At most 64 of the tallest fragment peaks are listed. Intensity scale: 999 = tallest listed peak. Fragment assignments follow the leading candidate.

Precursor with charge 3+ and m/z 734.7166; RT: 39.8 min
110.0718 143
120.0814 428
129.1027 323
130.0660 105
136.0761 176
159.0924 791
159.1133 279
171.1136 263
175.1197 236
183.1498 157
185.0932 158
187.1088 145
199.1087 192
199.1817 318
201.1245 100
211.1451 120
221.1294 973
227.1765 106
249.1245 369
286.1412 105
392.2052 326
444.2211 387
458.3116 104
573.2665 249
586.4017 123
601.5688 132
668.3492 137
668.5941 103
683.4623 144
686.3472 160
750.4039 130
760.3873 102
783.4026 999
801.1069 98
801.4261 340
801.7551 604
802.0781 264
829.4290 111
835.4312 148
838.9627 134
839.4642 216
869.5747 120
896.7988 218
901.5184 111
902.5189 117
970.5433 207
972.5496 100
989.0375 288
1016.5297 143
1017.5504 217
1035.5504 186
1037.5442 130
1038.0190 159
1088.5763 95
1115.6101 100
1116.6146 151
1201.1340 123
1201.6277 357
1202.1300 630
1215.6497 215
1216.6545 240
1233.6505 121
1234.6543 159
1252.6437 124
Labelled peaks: 783.4026 is y7, 159.0924 is W immonium, 444.2211 is y4, 392.2052 is y7^2+, 159.1133 is a2, 573.2665 is y5, 1216.6545 is b12-18 isotope, 175.1197 is y1, 1215.6497 is b12-18, 1035.5504 is b10, 686.3472 is y6, 1234.6543 is b12 isotope, 187.1088 is b2, 110.0718 is H immonium, 1233.6505 is b12, 902.5189 is b9-18, 286.1412 is int(LGD)
Leading candidate: SVAEILHLGDPTWPIEPGDR
Confidence in the match: good, 90%
Also possible: -
Modified residues: none
Formula: C99H152N26O31
Calculated monoisotopic mass: 2201.1117 Da
Error: +7.4 ppm
Intensity explained: 33%
Bonds covered: 8 of 19
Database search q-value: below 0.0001
Protein's organism: Nitratidesulfovibrio vulgaris
Another precursor seems to contribute: TFSPTPENINREWFVVDAEDKILGR/4 at m/z 734.13, with 249.1245 is b2, 458.3116 is y4, 586.4017 is y5, 901.5184 is y8, 1115.6101 is y10

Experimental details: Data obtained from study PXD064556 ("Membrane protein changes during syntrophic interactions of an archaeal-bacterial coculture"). The study covers Nitratidesulfovibrio vulgaris str. Hildenborough and Methanococcus maripaludis S2. Proteins were digested with trypsin. The instrument was Orbitrap Exploris 480, and the fragmentation method was HCD.